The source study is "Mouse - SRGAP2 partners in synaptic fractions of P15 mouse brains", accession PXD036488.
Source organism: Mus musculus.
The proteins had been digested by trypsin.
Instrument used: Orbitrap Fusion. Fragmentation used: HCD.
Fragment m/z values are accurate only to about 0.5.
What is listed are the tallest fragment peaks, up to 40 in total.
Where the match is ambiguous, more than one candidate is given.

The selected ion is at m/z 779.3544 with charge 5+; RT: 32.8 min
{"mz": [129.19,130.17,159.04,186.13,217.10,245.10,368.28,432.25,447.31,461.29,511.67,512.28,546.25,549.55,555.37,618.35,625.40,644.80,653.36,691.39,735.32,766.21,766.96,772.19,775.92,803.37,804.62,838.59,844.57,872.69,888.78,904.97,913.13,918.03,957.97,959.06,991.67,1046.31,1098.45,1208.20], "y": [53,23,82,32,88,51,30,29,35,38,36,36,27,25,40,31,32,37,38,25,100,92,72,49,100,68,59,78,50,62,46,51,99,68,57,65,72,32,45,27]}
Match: DEGKAPHWTSASLTEAAAHPHS[+79.9663]PEMKDQGGAGEGLSR
Est. probability: 35%
Alternative assignments: DEGKAPHWTS[+79.9663]ASLTEAAAHPHSPEMKDQGGAGEGLSR (20%); DEGKAPHWTSAS[+79.9663]LTEAAAHPHSPEMKDQGGAGEGLSR (10%); DEGKAPHWT[+79.9663]SASLTEAAAHPHSPEMKDQGGAGEGLSR (5%); something else (30%)
Positional isomers that this scan does not fully resolve.
Neutral mass: 3891.736 Da
Fragment assignments for the first candidate: 432.25 is y4, 618.35 is y6, 803.37 is y9, 1046.31 is y11, 653.36 is y13++, 838.59 is y24+++, 991.67 is y29+++, 245.10 is b2, 735.32 is b7, 368.28 is b7++, 461.29 is b8++, 511.67 is b9++, 555.37 is b10++, 1098.45 is b21++, 1208.20 is y24-H3PO4++, 546.25 is b10-H2O++, 217.10 is a2, 775.92 is precursor-H2O^5, 159.04 is imm W